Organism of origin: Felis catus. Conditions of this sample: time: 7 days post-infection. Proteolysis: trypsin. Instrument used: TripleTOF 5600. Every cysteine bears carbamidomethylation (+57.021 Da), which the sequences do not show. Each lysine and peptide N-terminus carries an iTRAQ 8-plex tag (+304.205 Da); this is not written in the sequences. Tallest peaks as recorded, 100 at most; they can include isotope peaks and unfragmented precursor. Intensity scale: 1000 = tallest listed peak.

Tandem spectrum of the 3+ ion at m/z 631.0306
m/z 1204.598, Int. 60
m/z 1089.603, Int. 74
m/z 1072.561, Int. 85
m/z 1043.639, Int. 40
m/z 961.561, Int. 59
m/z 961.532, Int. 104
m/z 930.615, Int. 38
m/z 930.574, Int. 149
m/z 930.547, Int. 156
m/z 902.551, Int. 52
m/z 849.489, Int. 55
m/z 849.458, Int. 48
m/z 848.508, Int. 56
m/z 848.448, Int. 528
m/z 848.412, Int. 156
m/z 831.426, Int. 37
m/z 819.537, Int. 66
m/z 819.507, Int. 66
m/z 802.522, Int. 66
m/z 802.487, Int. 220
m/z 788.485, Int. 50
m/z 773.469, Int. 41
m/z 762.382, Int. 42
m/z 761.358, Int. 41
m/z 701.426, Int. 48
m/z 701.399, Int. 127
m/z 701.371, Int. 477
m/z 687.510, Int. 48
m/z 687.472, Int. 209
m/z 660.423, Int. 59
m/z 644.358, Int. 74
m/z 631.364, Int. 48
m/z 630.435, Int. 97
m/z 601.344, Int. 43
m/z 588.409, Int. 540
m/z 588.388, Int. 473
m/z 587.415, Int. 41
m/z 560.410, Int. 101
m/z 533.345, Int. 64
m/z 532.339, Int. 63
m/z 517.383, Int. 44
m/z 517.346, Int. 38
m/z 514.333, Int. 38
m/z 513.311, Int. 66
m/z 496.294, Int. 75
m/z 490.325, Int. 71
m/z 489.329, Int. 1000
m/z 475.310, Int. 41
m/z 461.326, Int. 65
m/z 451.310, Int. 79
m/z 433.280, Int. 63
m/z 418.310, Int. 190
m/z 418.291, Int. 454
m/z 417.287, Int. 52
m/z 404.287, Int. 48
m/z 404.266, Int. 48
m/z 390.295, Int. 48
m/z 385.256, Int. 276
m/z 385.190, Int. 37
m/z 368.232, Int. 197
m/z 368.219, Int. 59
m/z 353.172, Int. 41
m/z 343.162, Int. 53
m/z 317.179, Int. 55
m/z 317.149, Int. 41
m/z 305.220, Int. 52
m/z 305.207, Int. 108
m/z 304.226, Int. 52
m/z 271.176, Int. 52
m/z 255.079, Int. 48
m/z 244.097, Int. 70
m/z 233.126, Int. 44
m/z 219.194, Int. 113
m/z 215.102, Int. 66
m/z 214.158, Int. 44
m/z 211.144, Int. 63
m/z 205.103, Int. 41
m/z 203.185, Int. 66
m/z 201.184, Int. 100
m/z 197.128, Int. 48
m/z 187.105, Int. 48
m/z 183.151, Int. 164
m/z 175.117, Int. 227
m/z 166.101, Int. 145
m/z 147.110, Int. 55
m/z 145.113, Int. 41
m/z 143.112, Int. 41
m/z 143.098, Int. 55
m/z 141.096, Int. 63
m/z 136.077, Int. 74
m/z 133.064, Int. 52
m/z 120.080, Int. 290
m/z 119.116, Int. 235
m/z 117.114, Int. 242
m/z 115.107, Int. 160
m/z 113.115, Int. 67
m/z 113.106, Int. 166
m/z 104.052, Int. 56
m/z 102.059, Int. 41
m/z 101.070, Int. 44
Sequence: LAVVDQLFGMQPIR
How sure: 0.99
Competing matches: none
Mods: only the fixed ones
Formula: C79[13C]7H143N22[15N]O22S
Calculated mass: 1890.0704 Da
Precursor mass error: -0.2 ppm
Taxon: Felis catus
Measured neutral mass: 1890.070 Da
Assignments: 175.117 (y1), 385.256 (y3), 513.311 (y4), 644.358 (y5), 701.371 (y6), 848.448 (y7), 961.532 (y8), 1089.603 (y9), 1204.598 (y10), 418.291 (b1), 489.329 (b2), 588.409 (b3), 687.472 (b4), 802.487 (b5), 930.547 (b6), 1043.639 (b7), 271.176 (y2-NH3), 368.232 (y3-NH3), 496.294 (y4-NH3), 831.426 (y7-NH3), 1072.561 (y9-NH3), 390.295 (a1), 560.410 (a3), 187.105 (int. VD-CO), 211.144 (int. PI), 215.102 (int. VD), 343.162 (int. VDQ), 101.070 (imm. Q), 104.052 (imm. M), 113.106 (reporter), 113.115 (reporter), 115.107 (reporter), 117.114 (reporter), 119.116 (reporter), 849.458 (y7 13C)